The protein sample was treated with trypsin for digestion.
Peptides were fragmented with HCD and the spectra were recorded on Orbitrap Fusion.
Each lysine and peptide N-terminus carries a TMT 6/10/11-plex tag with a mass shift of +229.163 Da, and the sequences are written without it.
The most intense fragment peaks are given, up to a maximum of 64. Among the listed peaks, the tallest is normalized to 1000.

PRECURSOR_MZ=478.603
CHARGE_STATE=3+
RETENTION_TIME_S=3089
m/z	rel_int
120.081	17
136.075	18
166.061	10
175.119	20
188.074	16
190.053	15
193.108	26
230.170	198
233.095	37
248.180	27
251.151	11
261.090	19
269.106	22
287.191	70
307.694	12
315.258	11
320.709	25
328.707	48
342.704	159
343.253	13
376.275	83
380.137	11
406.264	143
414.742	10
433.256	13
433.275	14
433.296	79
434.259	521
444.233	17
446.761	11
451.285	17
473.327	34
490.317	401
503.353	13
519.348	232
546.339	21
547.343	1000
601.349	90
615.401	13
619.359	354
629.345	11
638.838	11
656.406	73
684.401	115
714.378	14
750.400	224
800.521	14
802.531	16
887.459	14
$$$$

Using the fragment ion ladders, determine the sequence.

Taking the precursor at m/z 478.603 with its charge of 3+, we get a neutral mass of 1432.787 Da.

The y-ion series, read from the C-terminus, with a start of 19.018 (water plus a proton):
y1 376.275: +357.257 = K(+229.16)
y2 433.296: +57.021 = G
y3 490.317: +57.021 = G
y4 619.359: +129.042 = E
y5 750.400: +131.041 = M
y6 887.459: +137.059 = H
Interval from the last y ion to the full peptide (MH+): 546.34 = residues left unassigned

Beginning at a proton (1.007), read the b ions from the N-terminus:
b1 287.191: +286.184 = G with the terminal +229.16
b2 434.259: +147.068 = F
b3 547.343: +113.084 = L/I
b4 684.401: +137.058 = H

Result: GFLHMEGGK, 1432.790 Da (calculated). Caveat: nothing in these steps tells L from I.

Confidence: high, 99%
Peak labels:
b3	547.343
b2	434.259
y3	490.317
y4	619.359
a3	519.348
y5	750.400
whole tag	230.170
b4^2+	342.704
a2	406.264
b4	684.401
y4-H2O	601.349
y1	376.275
y2	433.296
a4	656.406
b1	287.191
int(ME-CO)	233.095
int(HM)	269.106
int(ME)	261.090
y6^2+	444.233
imm(F)	120.081
y6	887.459
int(LH)	251.151